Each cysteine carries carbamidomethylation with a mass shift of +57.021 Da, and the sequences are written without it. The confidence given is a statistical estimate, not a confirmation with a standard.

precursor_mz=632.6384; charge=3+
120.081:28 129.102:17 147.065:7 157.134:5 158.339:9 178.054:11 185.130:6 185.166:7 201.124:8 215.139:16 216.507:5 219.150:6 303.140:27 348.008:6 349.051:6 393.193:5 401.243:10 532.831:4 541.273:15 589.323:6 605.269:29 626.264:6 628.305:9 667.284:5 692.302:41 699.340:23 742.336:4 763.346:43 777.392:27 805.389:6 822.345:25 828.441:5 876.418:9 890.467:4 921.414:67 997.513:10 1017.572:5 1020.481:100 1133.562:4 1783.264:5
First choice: KGEMNFDVVIASPDAM[Oxidation]R
Conf.: 0.90
Precursor error: +0.9 ppm
Matched intensity: 69%
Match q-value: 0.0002
Source protein: Large ribosomal subunit protein uL1 (rplA, P0A7L2)
Order not fixed by the main ion series: K1-D7, P13-D14, A15-R17
Peak labels: 120.081 Imm-F, 157.134 int(IA-CO), 185.130 int(IA), 303.140 y5^2+, 393.193 y3, 541.273 y5-CH4SO, 605.269 y5, 628.305 y6-CH4SO, 692.302 y6, 699.340 y7-CH4SO, 763.346 y7, 822.345 b7, 876.418 y8, 921.414 b8, 1020.481 b9, 1133.562 b10

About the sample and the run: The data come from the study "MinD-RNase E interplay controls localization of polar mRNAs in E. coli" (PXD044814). The biological source of the sample is Escherichia coli. The digest was prepared with trypsin. The experiment used Q Exactive Plus as its mass spectrometer. Fragments with a clear isotope pattern were recalculated as singly charged ions.